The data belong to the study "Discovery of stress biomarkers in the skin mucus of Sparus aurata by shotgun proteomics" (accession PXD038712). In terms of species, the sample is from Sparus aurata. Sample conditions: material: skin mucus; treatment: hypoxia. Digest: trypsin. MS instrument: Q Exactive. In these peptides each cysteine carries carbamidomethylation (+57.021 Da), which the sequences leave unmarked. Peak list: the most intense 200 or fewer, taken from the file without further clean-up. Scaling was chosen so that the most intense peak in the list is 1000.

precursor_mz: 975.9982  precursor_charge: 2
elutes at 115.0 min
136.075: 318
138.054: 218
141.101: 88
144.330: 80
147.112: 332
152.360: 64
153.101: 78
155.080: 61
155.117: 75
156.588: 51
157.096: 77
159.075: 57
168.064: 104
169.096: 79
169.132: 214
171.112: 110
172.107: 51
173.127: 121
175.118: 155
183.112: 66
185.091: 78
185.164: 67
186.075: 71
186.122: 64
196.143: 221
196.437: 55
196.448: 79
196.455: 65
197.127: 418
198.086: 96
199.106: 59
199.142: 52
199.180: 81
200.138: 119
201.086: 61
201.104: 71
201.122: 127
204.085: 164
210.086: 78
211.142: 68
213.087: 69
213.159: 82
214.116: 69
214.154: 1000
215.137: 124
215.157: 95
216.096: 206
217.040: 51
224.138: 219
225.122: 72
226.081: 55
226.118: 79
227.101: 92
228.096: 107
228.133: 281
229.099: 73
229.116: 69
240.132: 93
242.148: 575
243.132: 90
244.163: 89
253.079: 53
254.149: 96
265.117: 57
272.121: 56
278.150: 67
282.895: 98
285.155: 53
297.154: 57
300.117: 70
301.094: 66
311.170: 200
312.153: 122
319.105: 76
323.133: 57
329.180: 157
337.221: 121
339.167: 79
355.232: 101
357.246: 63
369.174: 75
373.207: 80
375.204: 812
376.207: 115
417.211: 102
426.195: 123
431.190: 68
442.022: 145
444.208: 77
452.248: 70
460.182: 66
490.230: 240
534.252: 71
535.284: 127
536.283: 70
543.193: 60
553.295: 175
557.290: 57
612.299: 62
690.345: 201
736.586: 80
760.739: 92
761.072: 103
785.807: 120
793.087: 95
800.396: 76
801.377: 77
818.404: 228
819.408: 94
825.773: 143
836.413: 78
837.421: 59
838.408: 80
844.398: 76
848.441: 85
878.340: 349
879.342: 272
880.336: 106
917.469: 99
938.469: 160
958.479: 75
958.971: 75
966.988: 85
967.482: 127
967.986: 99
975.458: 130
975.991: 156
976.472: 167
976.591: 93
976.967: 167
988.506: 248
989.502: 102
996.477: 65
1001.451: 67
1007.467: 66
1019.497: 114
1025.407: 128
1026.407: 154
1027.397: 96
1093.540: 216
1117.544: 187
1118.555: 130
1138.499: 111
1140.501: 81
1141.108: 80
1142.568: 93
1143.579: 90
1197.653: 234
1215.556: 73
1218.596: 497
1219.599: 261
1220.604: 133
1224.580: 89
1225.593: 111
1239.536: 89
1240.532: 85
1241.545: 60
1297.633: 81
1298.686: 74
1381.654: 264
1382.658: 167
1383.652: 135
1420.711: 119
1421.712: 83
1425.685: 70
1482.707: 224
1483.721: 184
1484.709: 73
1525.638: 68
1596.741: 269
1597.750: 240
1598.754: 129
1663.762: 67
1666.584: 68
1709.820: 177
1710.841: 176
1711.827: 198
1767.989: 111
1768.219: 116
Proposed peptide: QIINTYTEAVQTVDPMK
Probability correct: 99%
Other possibilities: n/a
Theoretical neutral mass: 1949.9768 Da
Mass error: +2.6 ppm
Matched intensity: 48%
Cleavages seen: 14 of 16
Protein match: Pre-mRNA-splicing factor SYF1 (XAB2, A0A671XFX3)
Observed mass: 1949.982 Da
Assignments:
imm. Y	136.075
y1	147.112
AV internal	171.112
TV-CO internal	173.127
TV-H2O internal	183.112
DP-CO internal	185.091
NT-H2O internal	198.086
IN-CO internal	200.138
EA internal	201.086
PM-CO internal	201.104
TV internal	201.122
DP internal	213.087
a2	214.154
a2 iso1	215.157
NT internal	216.096
b2-H2O	224.138
b2-NH3	225.122
IN internal	228.133
PM internal	229.099
b2	242.148
TY internal	265.117
y2	278.150
INT-H2O internal	311.170
VDP internal	312.153
INT internal	329.180
b3-H2O	337.221
b3	355.232
y3	375.204
y3 iso1	376.207
QTVD internal	444.208
b4-NH3	452.248
y4	490.230
b5-NH3	553.295
y6	690.345
y7-H2O	800.396
y7-NH3	801.377
y7	818.404
y7 iso1	819.408
y8	917.469
p-H2O 2+	966.988
p-NH3 2+	967.482
p-NH3 2+ iso1	967.986
p 2+	975.991
y9	988.506
y9 iso1	989.502
y10	1117.544
y10 iso1	1118.555
y11	1218.596
y11 iso1	1219.599
y11 iso2	1220.604
y12	1381.654
y12 iso1	1382.658
y12 iso2	1383.652
y13	1482.707
y13 iso1	1483.721
y14	1596.741
y14 iso1	1597.750
y14 iso2	1598.754
y15	1709.820